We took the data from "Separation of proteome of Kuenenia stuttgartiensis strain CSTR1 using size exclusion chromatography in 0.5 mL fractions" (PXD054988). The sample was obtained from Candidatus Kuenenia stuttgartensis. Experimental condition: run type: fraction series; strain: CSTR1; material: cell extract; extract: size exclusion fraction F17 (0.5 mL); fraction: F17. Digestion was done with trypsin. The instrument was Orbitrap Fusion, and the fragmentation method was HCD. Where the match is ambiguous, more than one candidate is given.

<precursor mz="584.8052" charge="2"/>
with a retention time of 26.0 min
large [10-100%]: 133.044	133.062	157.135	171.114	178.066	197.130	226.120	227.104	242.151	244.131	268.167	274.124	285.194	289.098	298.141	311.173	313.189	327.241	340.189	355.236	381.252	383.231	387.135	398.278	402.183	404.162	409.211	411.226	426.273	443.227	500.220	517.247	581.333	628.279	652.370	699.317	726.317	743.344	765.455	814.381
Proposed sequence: LGAIAPEIC(cam)QP
Probability correct: 99%
Also possible: none found
PTMs: carbamidomethylation on C9
Elemental formula: C51H85N13O16S
Precursor error: +0.0 ppm
Source protein: 3-oxoacyl-[acyl-carrier-protein] synthase 2 (fabF, Q1Q2X4)
Protein positions: 204-214
Taxon: Kuenenia stuttgartiensis
Observed mass: 1167.596 Da
Specificity: one end was not made by the enzyme
Order not fixed by the main ion series: L1-G2, P6-E7, Q10-P11
Labelled peaks:
  244.13 y2
  404.16 y3
  517.25 y4
  743.34 y6
  814.38 y7
  171.11 b2
  242.15 b3
  355.24 b4
  426.27 b5
  652.37 b7
  765.46 b8
  226.12 y2-18
  227.10 y2-17
  387.14 y3-17
  500.22 y4-17
  628.28 y5-18
  726.32 y6-17
  327.24 a4
  398.28 a5
  274.12 int. IC(cam)
  289.10 int. C(cam)Q
  298.14 int. APE
  313.19 int. GAIA
  340.19 int. PEI
  402.18 int. IC(cam)Q
  411.23 int. IAPE
  133.04 immonium C(cam)